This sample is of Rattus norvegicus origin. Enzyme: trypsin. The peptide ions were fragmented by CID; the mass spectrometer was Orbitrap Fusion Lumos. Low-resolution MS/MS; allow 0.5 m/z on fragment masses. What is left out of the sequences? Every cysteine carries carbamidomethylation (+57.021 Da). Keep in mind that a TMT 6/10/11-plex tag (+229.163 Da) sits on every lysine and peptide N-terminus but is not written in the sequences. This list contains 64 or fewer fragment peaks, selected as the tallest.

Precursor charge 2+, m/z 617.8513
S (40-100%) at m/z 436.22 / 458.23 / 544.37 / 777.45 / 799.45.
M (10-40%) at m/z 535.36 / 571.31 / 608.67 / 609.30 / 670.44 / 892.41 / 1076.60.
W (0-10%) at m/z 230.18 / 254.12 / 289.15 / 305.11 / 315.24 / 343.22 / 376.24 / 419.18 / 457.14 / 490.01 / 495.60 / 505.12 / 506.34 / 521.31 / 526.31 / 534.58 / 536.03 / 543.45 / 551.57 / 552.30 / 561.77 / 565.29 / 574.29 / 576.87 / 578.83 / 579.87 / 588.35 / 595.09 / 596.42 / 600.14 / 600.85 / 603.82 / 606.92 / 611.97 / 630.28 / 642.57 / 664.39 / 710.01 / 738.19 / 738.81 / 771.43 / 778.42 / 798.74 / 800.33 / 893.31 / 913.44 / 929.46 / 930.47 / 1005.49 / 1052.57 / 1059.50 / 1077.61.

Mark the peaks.
305.11 (y2-17); 315.24 (a1); 343.22 (b1); 419.18 (y3-17); 436.22 (y3); 458.23 (b2); 535.36 (b7^2+); 565.29 (y4); 571.31 (b3); 608.67 (prec-18^2+); 664.39 (y5); 670.44 (b4); 771.43 (a5); 777.45 (y6); 778.42 (y6 13C); 799.45 (b5); 800.33 (b5 13C); 892.41 (y7); 893.31 (y7 13C); 913.44 (b6); 1052.57 (b7-17)

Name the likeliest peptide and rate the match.
1. IDIVENRF | 99%

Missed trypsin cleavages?
The number of missed sites is 1: after R7.

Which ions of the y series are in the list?
y3, y4, y5, y6 and y7.

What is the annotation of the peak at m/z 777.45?
The peak at m/z 777.45 is y6: the last 6 residues (IVENRF), charge 1+.